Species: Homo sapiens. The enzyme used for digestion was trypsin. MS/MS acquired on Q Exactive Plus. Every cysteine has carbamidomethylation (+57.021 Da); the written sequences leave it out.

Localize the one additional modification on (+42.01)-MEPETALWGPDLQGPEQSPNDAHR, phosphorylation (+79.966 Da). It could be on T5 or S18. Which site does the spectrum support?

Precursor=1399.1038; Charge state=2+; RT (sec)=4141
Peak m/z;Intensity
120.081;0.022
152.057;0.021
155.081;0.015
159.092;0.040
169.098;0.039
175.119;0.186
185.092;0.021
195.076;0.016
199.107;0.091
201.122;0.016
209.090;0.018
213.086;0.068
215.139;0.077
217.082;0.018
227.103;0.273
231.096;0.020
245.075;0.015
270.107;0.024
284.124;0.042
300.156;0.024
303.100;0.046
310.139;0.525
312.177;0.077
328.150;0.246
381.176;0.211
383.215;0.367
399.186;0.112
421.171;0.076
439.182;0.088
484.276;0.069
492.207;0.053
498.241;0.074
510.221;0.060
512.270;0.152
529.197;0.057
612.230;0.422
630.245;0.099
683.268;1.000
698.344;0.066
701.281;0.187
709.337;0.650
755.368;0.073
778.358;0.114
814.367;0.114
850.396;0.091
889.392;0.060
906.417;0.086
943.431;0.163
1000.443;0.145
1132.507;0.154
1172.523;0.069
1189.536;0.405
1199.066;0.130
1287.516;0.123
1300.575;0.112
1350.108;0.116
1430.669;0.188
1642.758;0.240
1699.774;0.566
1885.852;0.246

The peptide is (+42.01)-MEPETALWGPDLQGPEQS(+79.97)PNDAHR; the site is S18. S18 fits b6 at 701.281, b8 at 1000.443 and y11 at 1287.516; the alternative, T5, fails to.

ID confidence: very high
Matched peaks: 175.119 y1, 312.177 y2, 383.215 y3, 498.241 y4, 709.337 y6, 1287.516 y11, 303.100 b2, 529.197 b4, 630.245 b5, 701.281 b6, 814.367 b7, 1000.443 b8, 778.358 y7-H3PO4, 906.417 y8-H3PO4, 1132.507 y10-H3PO4, 1189.536 y11-H3PO4, 1430.669 y13-H3PO4, 1642.758 y15-H3PO4, 1699.774 y16-H3PO4, 850.396 y16-H3PO4++, 1885.852 y17-H3PO4, 943.431 y17-H3PO4++, 1199.066 y22-H3PO4++, 612.230 b5-H2O, 683.268 b6-H2O, 1350.108 prec-H3PO4++, 155.081 internal GP, 185.092 internal PD-CO, 199.107 internal EP-CO, 209.090 internal EP-H2O, 213.086 internal PD, 227.103 internal EP, 231.096 internal ET, 270.107 internal GPD, 284.124 internal GPE, 310.139 internal PET-H2O, 328.150 internal PET, 399.186 internal PETA, 512.270 internal PETAL, 159.092 immonium W